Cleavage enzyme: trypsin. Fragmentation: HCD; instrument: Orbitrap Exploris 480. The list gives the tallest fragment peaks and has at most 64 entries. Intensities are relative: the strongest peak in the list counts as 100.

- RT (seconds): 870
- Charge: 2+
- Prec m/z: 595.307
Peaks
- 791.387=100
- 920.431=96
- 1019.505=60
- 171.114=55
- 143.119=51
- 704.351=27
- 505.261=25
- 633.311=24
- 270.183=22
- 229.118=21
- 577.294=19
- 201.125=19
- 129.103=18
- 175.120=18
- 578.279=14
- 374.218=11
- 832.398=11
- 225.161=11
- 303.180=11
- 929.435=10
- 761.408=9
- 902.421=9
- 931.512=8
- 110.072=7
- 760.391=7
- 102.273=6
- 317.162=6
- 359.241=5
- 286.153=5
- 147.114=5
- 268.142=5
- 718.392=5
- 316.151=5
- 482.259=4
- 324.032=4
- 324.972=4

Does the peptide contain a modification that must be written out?
No.

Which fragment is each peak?
143.119 [a2] | 171.114 [b2] | 175.120 [y1] | 201.125 [int VE-CO] | 229.118 [int VE] | 270.183 [b3] | 286.153 [y3-NH3] | 303.180 [y3] | 316.151 [int VES] | 317.162 [y6^2] | 374.218 [y4] | 505.261 [y5] | 633.311 [y6] | 704.351 [y7] | 791.387 [y8] | 902.421 [y9-H2O] | 920.431 [y9] | 1019.505 [y10]

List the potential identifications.
* AVVESAQMAGAR	very strong

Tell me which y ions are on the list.
y1, y3, y4, y5, y6, y7, y8, y9 and y10.